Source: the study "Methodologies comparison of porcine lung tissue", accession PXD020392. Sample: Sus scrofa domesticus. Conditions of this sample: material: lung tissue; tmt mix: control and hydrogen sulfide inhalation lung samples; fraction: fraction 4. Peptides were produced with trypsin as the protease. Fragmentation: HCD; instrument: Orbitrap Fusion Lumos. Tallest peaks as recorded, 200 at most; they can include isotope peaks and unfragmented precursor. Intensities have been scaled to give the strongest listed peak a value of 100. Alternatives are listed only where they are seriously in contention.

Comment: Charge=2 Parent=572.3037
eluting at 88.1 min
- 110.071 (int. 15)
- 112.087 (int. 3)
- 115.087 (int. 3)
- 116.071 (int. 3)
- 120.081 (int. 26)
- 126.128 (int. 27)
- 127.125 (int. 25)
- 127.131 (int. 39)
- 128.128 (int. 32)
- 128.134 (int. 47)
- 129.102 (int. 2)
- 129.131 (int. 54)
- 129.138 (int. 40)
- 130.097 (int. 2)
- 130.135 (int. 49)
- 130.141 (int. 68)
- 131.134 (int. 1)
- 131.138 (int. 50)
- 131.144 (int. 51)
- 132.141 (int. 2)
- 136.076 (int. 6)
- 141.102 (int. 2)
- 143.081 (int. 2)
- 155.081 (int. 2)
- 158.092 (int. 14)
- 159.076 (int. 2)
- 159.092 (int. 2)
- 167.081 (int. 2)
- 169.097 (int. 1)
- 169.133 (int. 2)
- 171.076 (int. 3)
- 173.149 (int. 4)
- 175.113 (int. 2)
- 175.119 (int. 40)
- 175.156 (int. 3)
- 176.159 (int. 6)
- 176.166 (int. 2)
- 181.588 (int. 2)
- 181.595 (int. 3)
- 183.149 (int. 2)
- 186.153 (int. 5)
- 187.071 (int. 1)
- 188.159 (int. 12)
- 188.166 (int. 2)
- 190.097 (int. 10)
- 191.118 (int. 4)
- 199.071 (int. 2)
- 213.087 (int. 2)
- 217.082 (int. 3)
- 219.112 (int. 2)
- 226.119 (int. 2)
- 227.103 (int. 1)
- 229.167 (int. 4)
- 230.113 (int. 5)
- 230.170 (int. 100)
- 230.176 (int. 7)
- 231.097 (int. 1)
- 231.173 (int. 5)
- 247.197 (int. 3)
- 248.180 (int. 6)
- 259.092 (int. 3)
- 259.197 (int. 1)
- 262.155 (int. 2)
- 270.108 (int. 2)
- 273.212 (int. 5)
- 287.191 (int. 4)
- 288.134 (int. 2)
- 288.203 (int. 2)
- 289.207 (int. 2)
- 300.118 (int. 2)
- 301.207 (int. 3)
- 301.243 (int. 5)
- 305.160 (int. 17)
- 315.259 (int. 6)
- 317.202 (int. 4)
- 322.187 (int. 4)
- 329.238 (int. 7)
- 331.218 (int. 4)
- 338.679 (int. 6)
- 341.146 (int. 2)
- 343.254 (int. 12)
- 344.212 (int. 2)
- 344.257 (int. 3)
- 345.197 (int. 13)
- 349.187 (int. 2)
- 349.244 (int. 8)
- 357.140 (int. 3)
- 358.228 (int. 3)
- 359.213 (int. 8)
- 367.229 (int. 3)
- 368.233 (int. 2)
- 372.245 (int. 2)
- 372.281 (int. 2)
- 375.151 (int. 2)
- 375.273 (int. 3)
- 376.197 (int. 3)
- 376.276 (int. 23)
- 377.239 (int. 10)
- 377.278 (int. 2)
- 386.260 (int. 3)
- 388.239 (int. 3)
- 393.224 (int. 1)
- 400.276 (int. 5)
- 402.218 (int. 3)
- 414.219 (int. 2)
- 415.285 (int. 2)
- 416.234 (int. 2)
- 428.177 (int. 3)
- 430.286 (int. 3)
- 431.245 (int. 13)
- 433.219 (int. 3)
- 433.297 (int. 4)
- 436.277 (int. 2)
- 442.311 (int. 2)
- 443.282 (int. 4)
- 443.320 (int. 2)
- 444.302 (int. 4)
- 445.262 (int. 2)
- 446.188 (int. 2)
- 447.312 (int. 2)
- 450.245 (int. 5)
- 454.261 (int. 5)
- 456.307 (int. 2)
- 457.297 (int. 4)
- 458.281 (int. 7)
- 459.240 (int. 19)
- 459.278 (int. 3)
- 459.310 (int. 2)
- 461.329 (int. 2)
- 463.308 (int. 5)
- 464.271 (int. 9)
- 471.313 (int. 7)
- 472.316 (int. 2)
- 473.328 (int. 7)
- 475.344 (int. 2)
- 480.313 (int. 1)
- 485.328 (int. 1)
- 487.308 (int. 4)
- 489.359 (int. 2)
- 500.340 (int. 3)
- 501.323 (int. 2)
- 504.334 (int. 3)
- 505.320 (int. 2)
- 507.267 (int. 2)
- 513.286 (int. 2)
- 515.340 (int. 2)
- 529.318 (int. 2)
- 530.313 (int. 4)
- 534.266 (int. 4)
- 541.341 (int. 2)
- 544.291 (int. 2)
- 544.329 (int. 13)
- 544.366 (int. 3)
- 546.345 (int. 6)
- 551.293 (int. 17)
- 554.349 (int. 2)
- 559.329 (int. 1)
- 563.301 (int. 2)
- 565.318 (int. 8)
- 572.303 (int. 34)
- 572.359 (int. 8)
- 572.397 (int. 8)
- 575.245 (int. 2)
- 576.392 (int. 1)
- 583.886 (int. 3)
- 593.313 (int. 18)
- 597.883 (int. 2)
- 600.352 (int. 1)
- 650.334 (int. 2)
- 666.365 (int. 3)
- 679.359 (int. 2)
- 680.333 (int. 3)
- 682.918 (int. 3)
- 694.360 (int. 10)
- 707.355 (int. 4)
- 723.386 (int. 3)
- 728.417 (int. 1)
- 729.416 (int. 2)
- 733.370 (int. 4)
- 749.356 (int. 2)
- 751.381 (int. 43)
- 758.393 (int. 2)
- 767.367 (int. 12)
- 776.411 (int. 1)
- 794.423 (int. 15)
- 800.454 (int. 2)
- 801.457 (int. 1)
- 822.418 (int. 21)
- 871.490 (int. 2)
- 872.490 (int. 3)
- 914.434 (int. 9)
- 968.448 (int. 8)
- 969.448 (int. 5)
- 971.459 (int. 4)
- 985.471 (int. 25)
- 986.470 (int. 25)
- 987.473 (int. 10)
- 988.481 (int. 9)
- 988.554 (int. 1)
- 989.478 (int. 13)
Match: [TMT6plex]-FSETGAFR
How sure: very high, 99%
Close rivals: none
Modifications: a TMT 6/10/11-plex tag on the N-terminus; Elemental formula: C49[13C]4H79N12[15N]O15; Calculated monoisotopic mass: 1142.5923 Da; Share of listed intensity explained: 60%; Precursor neutral mass: 1142.593 Da
Peak annotations: 112.087 R-NH3 immonium, 120.081 F immonium, 126.128 reporter, 127.125 reporter, 127.131 reporter, 128.128 reporter, 128.134 reporter, 129.131 reporter, 129.138 reporter, 130.135 reporter, 130.141 reporter, 131.134 reporter, 131.138 reporter, 131.144 reporter, 132.141 reporter 13C, 158.092 y1-NH3, 175.119 y1, 230.113 internal TGA, 230.170 intact tag, 231.173 intact tag 13C, 305.160 y2-NH3, 322.187 y2, 349.244 a1, 375.151 internal SETG, 376.197 y3-NH3, 377.239 b1, 393.224 y3, 433.219 y4-NH3, 436.277 a2, 450.245 y4, 464.271 b2, 534.266 y5-NH3, 551.293 y5, 563.301 precursor-H2O++, 565.318 a3, 572.303 precursor++, 593.313 b3, 666.365 a4, 680.333 y6, 694.360 b4, 723.386 a5, 733.370 b5-H2O, 749.356 y7-H2O, 751.381 b5, 767.367 y7, 794.423 a6, 822.418 b6